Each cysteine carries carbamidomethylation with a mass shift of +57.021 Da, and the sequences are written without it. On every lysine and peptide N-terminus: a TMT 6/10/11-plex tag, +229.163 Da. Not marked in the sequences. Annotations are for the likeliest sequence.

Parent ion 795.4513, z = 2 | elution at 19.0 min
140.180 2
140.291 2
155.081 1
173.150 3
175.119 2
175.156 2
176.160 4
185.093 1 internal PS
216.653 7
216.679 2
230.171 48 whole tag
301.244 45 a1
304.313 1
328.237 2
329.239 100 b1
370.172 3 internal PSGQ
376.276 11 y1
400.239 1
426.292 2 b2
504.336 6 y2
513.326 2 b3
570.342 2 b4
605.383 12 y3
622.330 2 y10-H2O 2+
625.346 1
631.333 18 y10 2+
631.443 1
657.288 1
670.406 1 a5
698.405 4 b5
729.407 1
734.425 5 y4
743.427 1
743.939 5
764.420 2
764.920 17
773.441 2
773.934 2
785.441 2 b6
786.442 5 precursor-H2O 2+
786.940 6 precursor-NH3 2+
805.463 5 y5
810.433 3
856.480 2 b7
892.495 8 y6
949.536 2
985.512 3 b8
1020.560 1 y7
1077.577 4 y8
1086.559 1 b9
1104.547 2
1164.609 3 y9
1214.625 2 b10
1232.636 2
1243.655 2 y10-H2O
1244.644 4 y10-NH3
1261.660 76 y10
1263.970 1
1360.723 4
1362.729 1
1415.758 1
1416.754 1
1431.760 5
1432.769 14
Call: VPSGQSAETQK (prob. 99%)
Molecular formula: C62[13C]8H118N16[15N]2O23; Calculated mass: 1588.8826 Da; Precursor error: +3.4 ppm; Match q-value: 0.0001; Species: Rattus norvegicus; Order not shown by the fragments: none

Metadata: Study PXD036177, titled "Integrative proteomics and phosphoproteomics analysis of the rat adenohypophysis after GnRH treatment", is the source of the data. Sample species: Rattus norvegicus. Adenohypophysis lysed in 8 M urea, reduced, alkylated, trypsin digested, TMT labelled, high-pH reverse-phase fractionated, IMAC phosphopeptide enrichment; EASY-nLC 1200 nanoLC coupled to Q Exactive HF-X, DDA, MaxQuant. Conditions of this sample: material: adenohypophysis; multiplexed conditions: negative control and GnRH (gonadorelin) treated. The protease used was trypsin. The fragments were produced by HCD.